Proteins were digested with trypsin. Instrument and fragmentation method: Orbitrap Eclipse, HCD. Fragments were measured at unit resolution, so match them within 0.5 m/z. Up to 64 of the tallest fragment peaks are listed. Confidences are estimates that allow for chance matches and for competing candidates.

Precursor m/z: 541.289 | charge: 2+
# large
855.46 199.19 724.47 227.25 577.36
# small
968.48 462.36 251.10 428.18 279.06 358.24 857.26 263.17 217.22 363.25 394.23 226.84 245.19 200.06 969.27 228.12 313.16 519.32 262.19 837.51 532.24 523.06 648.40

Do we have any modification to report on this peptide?
No, nothing to report.

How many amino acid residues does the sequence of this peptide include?
Residue count: 9.

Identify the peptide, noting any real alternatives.
IIMFDVTSR
Match probability: 99%
Not ruled out: -

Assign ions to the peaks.
199.19 a2; 227.25 b2; 262.19 y2; 358.24 b3; 363.25 y3; 428.18 y7++; 462.36 y4; 577.36 y5; 724.47 y6; 855.46 y7; 968.48 y8

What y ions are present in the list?
y2, y3, y4, y5, y6, y7 and y8.

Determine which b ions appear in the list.
b2 and b3.

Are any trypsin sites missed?
No.